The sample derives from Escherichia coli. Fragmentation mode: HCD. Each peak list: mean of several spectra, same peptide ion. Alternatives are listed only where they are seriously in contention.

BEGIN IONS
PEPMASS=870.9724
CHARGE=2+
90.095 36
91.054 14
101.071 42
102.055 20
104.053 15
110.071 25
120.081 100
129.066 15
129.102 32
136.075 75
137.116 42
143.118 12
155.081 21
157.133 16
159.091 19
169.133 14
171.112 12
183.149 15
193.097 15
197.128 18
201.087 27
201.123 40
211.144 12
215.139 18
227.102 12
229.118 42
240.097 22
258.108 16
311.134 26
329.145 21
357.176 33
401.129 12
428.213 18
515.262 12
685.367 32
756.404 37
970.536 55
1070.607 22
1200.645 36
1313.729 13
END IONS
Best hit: VEQALMVTIAGIAAGMR[Label:13C(6)15N(4)]
Confidence: secure
Could also be: none found
Modified residues: a heavy SILAC label on R17
Interpreted peaks: {"y5+": 515.26, "y7+ +GI": 685.37, "y8+ +A": 756.40, "y10+ +TI": 970.54, "y12+ +MV": 1200.65, "y13+ +L": 1313.73, "b2+ +VE": 229.12, "b3+ +Q": 357.18, "b4+ +A": 428.21, "a2+": 201.12, "int EQA-H2O": 311.13, "int EQA": 329.15, "immonium Q": 101.07, "immonium E": 102.06, "immonium M": 104.05}